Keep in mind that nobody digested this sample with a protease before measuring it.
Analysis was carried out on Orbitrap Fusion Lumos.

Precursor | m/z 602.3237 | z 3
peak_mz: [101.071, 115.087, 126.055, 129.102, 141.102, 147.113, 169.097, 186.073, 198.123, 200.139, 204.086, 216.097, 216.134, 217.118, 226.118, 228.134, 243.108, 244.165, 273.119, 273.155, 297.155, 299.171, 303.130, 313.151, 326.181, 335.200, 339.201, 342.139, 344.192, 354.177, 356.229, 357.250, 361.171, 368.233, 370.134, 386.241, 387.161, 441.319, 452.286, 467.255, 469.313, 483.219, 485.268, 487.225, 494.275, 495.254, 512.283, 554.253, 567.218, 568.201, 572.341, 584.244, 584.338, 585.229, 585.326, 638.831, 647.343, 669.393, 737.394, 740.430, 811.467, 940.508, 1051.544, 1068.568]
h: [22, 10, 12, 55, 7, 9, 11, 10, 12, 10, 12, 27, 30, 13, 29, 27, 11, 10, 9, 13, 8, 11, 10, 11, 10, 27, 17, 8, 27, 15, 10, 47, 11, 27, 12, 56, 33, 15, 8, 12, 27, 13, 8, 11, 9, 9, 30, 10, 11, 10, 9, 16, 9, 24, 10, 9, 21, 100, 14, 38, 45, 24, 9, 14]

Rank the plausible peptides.
SKQPAPQQEAAPSQPLK
Confidence: high

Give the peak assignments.
immonium Q at 101.071, y1-18 at 129.102, int PA-28 at 141.102, y1 at 147.113, int PA at 169.097, b2-18 at 198.123, int SQ at 216.097, b2 at 216.134, int QP at 226.118, int QPA at 297.155, int PSQ at 313.151, b3-18 at 326.181, y6^2 at 335.200, int QPL at 339.201, b3 at 344.192, int PQQ at 354.177, y3 at 357.250, int PQQE at 483.219, b5-18 at 494.275, b5-17 at 495.254, b5 at 512.283, int PQQEA at 554.253, y5 at 572.341, y12-17^2 at 638.831, y12^2 at 647.343, y6 at 669.393, b7 at 737.394, y7 at 740.430, y8 at 811.467, y9 at 940.508, y10-17 at 1051.544, y10 at 1068.568

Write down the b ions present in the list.
b2, b3, b5 and b7.

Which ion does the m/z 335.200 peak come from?
Ion: y6^2. m/z: 335.200. Corresponds to the last 6 residues (PSQPLK), charge 2+.